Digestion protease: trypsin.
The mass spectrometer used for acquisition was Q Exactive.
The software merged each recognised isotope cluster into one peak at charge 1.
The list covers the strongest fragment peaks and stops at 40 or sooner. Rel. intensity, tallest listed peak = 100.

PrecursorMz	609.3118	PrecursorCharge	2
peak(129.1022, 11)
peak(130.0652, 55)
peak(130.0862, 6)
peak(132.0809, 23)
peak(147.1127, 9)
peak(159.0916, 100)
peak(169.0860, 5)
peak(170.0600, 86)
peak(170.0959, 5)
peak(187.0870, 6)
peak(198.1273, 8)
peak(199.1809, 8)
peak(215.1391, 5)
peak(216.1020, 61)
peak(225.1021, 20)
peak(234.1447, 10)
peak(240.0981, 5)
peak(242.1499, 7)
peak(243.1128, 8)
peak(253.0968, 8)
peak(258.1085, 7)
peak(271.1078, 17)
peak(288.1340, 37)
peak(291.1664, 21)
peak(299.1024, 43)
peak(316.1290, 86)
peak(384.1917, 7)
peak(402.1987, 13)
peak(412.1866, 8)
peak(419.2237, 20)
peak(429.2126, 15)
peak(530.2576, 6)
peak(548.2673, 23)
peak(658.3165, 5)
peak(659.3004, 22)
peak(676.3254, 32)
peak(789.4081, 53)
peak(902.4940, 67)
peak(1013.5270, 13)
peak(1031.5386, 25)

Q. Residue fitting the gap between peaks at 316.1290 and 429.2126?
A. The separation is 113.0836, consistent with leucine or isoleucine (L/I) at residue mass 113.0841.

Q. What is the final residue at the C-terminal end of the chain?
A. Serine, S.

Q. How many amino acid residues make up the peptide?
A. The peptide is 10 residues long.

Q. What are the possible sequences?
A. WELLQQVNTS [99%]

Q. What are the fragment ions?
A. immonium W = 159.0916 | internal LQ = 242.1499 | a2 = 288.1340 | b2 = 316.1290 | y4-H2O = 402.1987 | b3 = 429.2126 | y5-H2O = 530.2576 | y5 = 548.2673 | y6-H2O = 658.3165 | y6-NH3 = 659.3004 | y6 = 676.3254 | y7 = 789.4081 | y8 = 902.4940 | y9-H2O = 1013.5270 | y9 = 1031.5386